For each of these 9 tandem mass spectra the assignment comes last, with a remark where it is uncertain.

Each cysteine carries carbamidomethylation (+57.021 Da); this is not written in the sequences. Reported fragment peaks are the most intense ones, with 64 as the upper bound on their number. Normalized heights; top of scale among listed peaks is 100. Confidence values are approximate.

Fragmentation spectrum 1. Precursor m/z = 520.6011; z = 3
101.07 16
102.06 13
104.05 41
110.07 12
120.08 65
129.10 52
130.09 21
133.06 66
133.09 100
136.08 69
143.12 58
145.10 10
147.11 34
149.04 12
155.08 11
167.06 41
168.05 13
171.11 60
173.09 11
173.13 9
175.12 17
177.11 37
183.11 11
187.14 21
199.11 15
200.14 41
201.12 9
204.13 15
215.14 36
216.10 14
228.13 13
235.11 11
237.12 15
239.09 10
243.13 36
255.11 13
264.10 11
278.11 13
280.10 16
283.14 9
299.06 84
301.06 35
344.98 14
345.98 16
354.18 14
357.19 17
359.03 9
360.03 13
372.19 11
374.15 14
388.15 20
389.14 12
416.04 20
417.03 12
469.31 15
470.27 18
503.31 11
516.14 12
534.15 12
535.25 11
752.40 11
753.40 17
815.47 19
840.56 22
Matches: no reliable match

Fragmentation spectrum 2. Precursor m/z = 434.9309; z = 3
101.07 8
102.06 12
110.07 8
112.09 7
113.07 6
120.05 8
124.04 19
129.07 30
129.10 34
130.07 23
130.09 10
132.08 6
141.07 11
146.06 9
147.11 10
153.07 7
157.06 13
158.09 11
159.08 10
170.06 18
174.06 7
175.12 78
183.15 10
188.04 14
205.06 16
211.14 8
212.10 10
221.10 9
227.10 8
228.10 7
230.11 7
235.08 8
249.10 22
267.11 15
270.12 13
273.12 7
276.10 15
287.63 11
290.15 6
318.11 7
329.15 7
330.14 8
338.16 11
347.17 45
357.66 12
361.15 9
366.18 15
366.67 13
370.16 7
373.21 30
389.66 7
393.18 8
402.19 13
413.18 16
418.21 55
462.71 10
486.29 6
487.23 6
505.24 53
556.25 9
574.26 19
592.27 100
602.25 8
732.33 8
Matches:
#1 EHVIKPIIPEK 65%
#2 other 35%
What each peak is: 129.10 -> y1-H2O; 373.21 -> y3; 249.10 -> b2-H2O; 366.18 -> b3; 267.11 -> b2; 102.06 -> a1; 147.11 -> y1; 130.09 -> y1-NH3; 110.07 -> immonium H; 486.29 -> y4

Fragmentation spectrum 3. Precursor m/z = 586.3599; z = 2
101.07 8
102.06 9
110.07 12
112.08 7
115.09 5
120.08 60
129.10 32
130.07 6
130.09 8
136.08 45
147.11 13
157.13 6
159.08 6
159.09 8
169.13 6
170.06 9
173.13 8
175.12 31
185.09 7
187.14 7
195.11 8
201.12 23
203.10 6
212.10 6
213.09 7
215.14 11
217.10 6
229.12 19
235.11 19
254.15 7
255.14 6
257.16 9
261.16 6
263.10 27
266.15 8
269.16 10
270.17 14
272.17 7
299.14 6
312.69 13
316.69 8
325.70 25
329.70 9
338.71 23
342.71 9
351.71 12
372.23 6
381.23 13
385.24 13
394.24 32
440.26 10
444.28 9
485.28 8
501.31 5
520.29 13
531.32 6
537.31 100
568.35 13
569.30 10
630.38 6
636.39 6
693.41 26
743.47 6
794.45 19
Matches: unknown

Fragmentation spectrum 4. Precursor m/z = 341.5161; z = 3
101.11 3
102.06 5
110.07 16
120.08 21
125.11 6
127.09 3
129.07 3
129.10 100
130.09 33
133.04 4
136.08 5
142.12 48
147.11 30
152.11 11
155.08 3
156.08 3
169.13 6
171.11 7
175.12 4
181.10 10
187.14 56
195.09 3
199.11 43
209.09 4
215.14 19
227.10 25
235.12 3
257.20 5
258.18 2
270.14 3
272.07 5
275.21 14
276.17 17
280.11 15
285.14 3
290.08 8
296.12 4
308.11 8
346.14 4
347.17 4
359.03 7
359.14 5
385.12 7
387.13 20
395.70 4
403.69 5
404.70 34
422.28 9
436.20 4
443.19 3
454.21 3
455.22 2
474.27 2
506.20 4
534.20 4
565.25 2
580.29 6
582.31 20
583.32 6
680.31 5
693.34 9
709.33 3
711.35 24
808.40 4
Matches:
#1 ITPECFKK 99%
Molecular formula: C46H75N11O13S
Theoretical neutral mass: 1021.5267 Da
Error: -0.2 ppm
Bonds covered: 7 of 7
What each peak is: 129.10 -> y1-H2O; 187.14 -> a2; 404.70 -> y6 2+; 130.09 -> y1-NH3; 147.11 -> y1; 711.35 -> y5; 120.08 -> immonium F; 387.13 -> internal-PEC; 582.31 -> y4; 215.14 -> b2; 275.21 -> y2; 422.28 -> y3; 693.34 -> y5-H2O; 257.20 -> y2-H2O; 102.06 -> immonium E; 534.20 -> internal-PECF; 808.40 -> y6; 347.17 -> y5-H2O 2+; 395.70 -> y6-H2O 2+; 133.04 -> immonium C(cam); 436.20 -> internal-CFK; 101.11 -> immonium K; 270.14 -> y6 3+; 258.18 -> y2-NH3; 455.22 -> y7 2+

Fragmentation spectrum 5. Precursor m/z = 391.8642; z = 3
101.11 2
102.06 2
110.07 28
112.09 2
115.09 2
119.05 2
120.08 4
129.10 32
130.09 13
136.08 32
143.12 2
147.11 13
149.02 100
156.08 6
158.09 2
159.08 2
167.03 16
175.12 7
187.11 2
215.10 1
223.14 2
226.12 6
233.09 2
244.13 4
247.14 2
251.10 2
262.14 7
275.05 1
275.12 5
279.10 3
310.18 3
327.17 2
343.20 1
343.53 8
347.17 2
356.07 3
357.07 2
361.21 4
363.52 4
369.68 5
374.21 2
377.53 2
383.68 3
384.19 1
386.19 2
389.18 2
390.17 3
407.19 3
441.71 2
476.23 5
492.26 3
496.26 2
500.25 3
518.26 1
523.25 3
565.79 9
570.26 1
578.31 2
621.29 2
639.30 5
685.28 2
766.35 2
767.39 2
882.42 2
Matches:
#1 KYDKYDVDK 99%
Molecular formula: C53H80N12O18
Theoretical neutral mass: 1172.5714 Da
Error: -0.5 ppm
Bonds covered: 8 of 8
What each peak is: 129.10 -> y1-H2O; 136.08 -> immonium Y; 147.11 -> y1; 130.09 -> y1-NH3; 262.14 -> y2; 639.30 -> y5; 476.23 -> y4; 361.21 -> y3; 244.13 -> y2-H2O; 523.25 -> y8 2+; 407.19 -> b3; 390.17 -> b3-NH3; 621.29 -> y5-H2O; 386.19 -> prec-NH3 3+; 882.42 -> y7; 101.11 -> a1; 441.71 -> y7 2+; 767.39 -> y6; 389.18 -> b3-H2O; 518.26 -> b4-NH3; 343.20 -> y3-H2O

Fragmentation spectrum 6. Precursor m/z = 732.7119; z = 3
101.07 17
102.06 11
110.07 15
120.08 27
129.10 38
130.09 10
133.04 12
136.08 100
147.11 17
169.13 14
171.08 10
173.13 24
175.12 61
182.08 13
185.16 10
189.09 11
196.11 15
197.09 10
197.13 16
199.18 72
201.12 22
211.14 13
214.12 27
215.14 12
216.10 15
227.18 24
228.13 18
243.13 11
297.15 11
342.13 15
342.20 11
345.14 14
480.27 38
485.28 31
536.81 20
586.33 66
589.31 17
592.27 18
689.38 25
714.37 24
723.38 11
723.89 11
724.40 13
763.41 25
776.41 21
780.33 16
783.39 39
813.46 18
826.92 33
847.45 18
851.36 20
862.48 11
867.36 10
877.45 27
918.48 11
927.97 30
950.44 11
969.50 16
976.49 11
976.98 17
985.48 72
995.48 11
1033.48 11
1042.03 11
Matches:
#1 LLDTTGMSLLRPDGHPGPYR 99%
Molecular formula: C96H154N28O29S
Theoretical neutral mass: 2195.1157 Da
Error: -0.8 ppm
Bonds covered: 10 of 19
What each peak is: 136.08 -> immonium Y; 199.18 -> a2; 985.48 -> y18 2+; 175.12 -> y1; 783.39 -> y7; 826.92 -> y15 2+; 927.97 -> y17 2+; 877.45 -> y16 2+; 689.38 -> y12 2+; 173.13 -> internal-SL-CO; 227.18 -> b2; 201.12 -> internal-SL; 589.31 -> y5; 976.98 -> y18-NH3 2+; 110.07 -> immonium H; 1042.03 -> y19 2+; 723.89 -> y13-H2O 2+; 342.20 -> b3; 995.48 -> y9

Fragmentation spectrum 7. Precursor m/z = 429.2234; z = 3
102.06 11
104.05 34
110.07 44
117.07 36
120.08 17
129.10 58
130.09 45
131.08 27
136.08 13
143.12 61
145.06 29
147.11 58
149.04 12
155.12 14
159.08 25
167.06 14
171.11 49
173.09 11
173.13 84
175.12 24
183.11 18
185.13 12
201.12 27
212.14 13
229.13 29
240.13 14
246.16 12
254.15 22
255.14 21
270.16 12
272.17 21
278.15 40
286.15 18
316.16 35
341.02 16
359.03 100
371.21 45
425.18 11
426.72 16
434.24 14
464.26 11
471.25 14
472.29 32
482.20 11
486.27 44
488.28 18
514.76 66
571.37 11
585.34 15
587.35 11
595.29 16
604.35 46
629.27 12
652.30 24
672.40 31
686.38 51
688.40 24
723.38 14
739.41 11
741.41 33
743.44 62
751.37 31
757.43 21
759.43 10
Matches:
#1 GSISAEHGLGVMK 99%
Molecular formula: C54H92N16O18S
Theoretical neutral mass: 1284.6496 Da
Error: -1.0 ppm
Bonds covered: 8 of 12
What each peak is: 514.76 -> y10 2+; 147.11 -> y1; 129.10 -> y1-H2O; 604.35 -> y6; 371.21 -> y7 2+; 130.09 -> y1-NH3; 110.07 -> immonium H; 278.15 -> y2; 117.07 -> a2; 104.05 -> immonium M; 741.41 -> y7; 145.06 -> b2; 426.72 -> y8-H2O 2+; 471.25 -> y9 2+; 434.24 -> y4; 240.13 -> b3-H2O; 102.06 -> immonium E; 425.18 -> internal-SAEH

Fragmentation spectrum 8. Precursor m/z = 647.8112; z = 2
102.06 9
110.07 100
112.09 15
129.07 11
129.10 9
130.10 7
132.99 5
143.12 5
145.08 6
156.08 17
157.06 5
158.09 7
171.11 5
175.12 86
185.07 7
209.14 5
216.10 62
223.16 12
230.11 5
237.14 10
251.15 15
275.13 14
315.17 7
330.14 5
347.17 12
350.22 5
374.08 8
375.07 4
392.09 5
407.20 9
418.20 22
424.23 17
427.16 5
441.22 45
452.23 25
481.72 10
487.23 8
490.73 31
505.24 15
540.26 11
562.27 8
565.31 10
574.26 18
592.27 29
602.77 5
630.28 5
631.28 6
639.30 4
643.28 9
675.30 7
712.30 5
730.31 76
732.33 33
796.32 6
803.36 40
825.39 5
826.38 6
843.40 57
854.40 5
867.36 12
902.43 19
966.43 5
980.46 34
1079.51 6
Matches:
#1 TNVHLSSDHER 99%
Molecular formula: C52H83N19O20
Theoretical neutral mass: 1293.6062 Da
Error: +1.3 ppm
Bonds covered: 7 of 10
What each peak is: 110.07 -> immonium H; 175.12 -> y1; 730.31 -> y6; 216.10 -> b2; 843.40 -> y7; 441.22 -> y3; 980.46 -> y8; 490.73 -> y8 2+; 452.23 -> b4; 424.23 -> a4; 112.09 -> immonium R-NH3; 251.15 -> internal-HL; 223.16 -> internal-HL-CO; 540.26 -> y9 2+; 237.14 -> internal-VH; 481.72 -> y8-H2O 2+; 565.31 -> b5; 643.28 -> y5; 102.06 -> immonium E; 487.23 -> b9-H2O 2+; 315.17 -> b3; 158.09 -> y1-NH3; 209.14 -> internal-VH-CO; 854.40 -> b8; 427.16 -> internal-SSDH; 825.39 -> y7-H2O; 712.30 -> y6-H2O; 350.22 -> internal-VHL; 639.30 -> prec-NH3 2+

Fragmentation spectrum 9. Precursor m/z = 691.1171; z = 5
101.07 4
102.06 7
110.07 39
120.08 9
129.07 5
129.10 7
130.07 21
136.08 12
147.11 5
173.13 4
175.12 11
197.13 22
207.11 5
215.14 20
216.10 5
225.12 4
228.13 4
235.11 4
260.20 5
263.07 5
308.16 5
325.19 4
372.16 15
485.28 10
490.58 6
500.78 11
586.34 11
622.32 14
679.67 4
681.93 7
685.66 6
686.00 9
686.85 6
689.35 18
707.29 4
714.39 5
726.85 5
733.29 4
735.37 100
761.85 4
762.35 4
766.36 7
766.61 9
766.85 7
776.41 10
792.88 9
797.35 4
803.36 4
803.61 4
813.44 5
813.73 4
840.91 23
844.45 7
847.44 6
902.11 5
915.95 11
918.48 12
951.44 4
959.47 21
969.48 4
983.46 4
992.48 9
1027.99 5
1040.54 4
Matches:
#1 ELM[Oxidation]DDEAGHFVHHSFVDPEQDRPWLCLR 90%
Molecular formula: C151H219N43O47S2
Theoretical neutral mass: 3450.5510 Da
Error: -0.5 ppm
Bonds covered: 10 of 27
What each peak is: 735.37 -> y11 2+; 110.07 -> immonium H; 959.47 -> y15 2+; 215.14 -> a2; 372.16 -> b3-H2O; 622.32 -> y9 2+; 500.78 -> y7 2+; 175.12 -> y1; 915.95 -> y14 2+; 120.08 -> immonium F; 686.00 -> y16 3+ M+1; 792.88 -> y12 2+; 102.06 -> a1; 844.45 -> y6; 685.66 -> y16 3+; 490.58 -> y11 3+; 686.85 -> y10 2+; 1027.99 -> y16 2+; 207.11 -> internal-SF-CO; 726.85 -> y11-NH3 2+; 129.07 -> internal-AG; 263.07 -> internal-M[Oxidation]D; 225.12 -> b2-H2O; 101.07 -> immonium Q; 235.11 -> internal-SF

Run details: Species sampled: Arabidopsis thaliana. The study aims to identify proteins that interact with the receptor-like kinase FERONIA in Arabidopsis thaliana. Proteins were immunoprecipitated from FER-GFP transgenic plants and compared with a GFP control pull-down by mass spectrometry. The proteins underwent trypsin digestion. The instrument was Q Exactive HF-X, and the fragmentation method was HCD.